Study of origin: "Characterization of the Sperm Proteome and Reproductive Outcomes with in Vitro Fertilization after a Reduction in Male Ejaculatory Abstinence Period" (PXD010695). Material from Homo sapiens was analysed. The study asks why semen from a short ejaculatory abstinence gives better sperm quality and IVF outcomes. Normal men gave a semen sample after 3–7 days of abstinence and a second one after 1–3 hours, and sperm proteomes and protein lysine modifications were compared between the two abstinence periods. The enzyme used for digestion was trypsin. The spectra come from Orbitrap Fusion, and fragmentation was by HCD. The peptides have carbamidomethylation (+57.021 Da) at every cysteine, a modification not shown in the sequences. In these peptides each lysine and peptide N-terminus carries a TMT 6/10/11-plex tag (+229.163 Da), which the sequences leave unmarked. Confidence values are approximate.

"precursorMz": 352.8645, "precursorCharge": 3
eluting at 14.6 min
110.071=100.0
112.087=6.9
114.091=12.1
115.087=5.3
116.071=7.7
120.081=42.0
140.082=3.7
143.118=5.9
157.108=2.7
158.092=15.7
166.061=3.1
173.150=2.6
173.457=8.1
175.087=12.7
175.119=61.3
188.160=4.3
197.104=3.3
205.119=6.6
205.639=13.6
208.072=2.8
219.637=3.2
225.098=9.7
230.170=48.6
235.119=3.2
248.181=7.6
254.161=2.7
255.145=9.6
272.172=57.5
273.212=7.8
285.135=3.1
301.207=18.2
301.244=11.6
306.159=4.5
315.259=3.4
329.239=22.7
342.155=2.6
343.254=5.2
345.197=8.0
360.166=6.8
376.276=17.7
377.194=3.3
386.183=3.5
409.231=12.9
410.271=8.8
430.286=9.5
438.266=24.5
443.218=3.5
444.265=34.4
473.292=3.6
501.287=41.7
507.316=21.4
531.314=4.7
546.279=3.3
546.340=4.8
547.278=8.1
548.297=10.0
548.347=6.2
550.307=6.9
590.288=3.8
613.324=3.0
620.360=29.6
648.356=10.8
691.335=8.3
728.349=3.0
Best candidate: VDGFHPR
Estimated confidence: very strong
Elemental formula: C45[13C]4H74N13[15N]O12; Theoretical neutral mass: 1055.5715 Da; Backbone bonds with an ion: 6 of 6; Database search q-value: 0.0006; From protein: Protein GREB1 (GREB1, Q4ZG55); Taxon: Homo sapiens; Order not fixed by the main ion series: none
Peak annotations:
110.071  immonium H
112.087  immonium R-NH3
120.081  immonium F
157.108  y1-H2O
158.092  y1-NH3
175.119  y1
205.119  y3^2
230.170  cleaved tag
235.119  internal-HP
254.161  y2-H2O
255.145  y2-NH3
272.172  y2
285.135  internal-FH
301.244  a1
329.239  b1
342.155  internal-GFH
409.231  y3
444.265  b2
473.292  a3
501.287  b3
613.324  y5
620.360  a4
648.356  b4
728.349  y6